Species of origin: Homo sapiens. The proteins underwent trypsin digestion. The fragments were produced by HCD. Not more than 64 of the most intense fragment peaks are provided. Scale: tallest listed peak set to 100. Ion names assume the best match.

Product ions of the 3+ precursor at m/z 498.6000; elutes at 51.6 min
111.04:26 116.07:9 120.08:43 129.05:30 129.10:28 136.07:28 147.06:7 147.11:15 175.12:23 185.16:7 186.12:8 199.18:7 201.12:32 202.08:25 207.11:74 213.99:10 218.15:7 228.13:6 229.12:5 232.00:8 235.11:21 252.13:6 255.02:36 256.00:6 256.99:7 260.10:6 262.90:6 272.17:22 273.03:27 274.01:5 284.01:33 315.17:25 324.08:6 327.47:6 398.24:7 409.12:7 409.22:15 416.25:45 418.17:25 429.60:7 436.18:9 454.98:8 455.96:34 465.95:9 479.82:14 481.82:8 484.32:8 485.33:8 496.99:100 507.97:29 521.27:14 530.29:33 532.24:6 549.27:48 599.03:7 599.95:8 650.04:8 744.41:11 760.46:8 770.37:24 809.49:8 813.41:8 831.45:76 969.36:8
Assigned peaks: 147.11: y(1), 218.15: y(2), 416.25: y(4), 530.29: y(5), 744.41: y(7), 831.45: y(8), 235.11: b(2), 436.18: b(4), 549.27: b(5), 129.10: y(1)-H2O, 201.12: y(2)-NH3, 398.24: y(4)-H2O, 418.17: b(4)-H2O, 532.24: b(5)-NH3, 207.11: a(2), 521.27: a(5), 315.17: internal SNI, 120.08: immonium F
Shortlist: {"SFSNIISTLNPTAK at M+1": "85%"}
Mods: none; Protein: Glutaminyl-peptide cyclotransferase (QPCT, Q16769); Residues: 119-132